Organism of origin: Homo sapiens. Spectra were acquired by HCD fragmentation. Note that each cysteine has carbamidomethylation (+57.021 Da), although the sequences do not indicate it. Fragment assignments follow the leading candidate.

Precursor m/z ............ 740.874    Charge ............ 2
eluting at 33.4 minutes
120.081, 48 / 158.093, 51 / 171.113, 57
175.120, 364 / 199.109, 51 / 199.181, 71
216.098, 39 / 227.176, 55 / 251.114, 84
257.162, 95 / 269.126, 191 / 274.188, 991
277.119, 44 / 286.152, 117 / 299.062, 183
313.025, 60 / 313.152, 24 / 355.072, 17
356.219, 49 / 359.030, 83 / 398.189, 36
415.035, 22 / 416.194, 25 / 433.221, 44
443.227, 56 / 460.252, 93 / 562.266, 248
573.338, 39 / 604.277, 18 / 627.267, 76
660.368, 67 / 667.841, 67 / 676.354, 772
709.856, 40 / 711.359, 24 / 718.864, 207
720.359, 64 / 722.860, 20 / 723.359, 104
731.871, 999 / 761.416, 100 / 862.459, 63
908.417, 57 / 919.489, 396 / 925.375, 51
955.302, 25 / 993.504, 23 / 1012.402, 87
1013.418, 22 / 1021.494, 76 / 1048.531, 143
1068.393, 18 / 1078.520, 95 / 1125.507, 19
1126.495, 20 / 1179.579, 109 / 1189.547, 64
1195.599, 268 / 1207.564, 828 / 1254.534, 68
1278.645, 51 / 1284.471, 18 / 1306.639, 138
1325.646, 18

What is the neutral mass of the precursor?
The m/z less the proton mass (1.00728), all multiplied by 2, is 1479.733 Da.

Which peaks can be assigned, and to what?
parent-H2O++ at 731.871; y2+ at 274.188; b11+ at 1207.564; y12++ at 676.354; y9+ at 919.489; y1+ at 175.120; y11+ at 1195.599; b4+ at 562.266; b2-NH3+ at 269.126; y10+ at 1048.531; b12+ at 1306.639; b2+ at 286.152; y7+ at 761.416; b10+ at 1078.520; y2-NH3+ at 257.162; y4+ at 460.252; b9+ at 1021.494; y12-NH3++ at 667.841; y6+ at 660.368; b11-H2O+ at 1189.547; y8+ at 862.459; int(LG) at 171.113; b8+ at 908.417; y4-NH3+ at 443.227; a12+ at 1278.645; y1-NH3+ at 158.093; imm F at 120.081; int(FE) at 277.119; b3+ at 433.221; y5+ at 573.338; b3-NH3+ at 416.194; a9+ at 993.504

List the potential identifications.
Q(deam)RFEGTTSLGEVR [very strong, 99%]